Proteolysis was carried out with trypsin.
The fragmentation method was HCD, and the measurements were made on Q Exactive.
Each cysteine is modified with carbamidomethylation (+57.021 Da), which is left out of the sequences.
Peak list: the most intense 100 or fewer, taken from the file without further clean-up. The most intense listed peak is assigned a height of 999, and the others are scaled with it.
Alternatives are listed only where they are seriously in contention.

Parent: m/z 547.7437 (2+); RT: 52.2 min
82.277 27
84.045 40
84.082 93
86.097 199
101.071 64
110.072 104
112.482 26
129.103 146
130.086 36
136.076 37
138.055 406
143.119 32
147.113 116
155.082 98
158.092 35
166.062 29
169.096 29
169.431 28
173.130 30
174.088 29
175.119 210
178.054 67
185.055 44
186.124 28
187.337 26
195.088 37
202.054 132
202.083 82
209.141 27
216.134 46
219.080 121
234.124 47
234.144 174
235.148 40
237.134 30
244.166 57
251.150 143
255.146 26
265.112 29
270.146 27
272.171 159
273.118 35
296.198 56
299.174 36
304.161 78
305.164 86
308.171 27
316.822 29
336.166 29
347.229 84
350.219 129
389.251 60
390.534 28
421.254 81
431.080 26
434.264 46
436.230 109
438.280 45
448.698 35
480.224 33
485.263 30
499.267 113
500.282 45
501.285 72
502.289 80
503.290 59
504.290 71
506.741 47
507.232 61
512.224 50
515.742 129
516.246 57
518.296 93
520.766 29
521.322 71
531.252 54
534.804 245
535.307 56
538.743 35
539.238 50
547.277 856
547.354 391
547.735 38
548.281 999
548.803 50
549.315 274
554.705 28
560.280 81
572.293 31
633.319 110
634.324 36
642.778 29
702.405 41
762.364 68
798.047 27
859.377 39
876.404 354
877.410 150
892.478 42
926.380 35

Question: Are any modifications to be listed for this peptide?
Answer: Yes. What should be reported: oxidation on M2.

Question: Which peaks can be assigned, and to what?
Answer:
- 175.12: y1 +R
- 389.25: y3 +TL
- 518.30: y4 +E
- 633.32: y5 +D
- 762.36: y6 +E
- 876.40: y7 +N
- 512.22: y8^2+ +M(+15.99)
- 219.08: b2 +AM(+15.99)
- 158.09: y1-NH3
- 500.28: y4-H2O
- 859.38: y7-NH3
- 480.22: y8-CH4SO^2+
- 155.08: b2-CH4SO
- 515.74: p-CH4SO^2+
- 538.74: p-H2O^2+
- 84.05: imm. E-H2O
- 86.10: imm. L/I
- 516.25: p-CH4SO^2+ isotope
- 634.32: y5 isotope
- 877.41: y7 isotope

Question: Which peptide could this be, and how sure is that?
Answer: AM(+15.99)NEDETLR
ID confidence: 99%
Runners-up: none in contention

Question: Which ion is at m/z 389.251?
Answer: m/z 389.251, ion y3, the last 3 residues (TLR), charge 1+.

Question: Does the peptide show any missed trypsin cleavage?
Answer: Zero.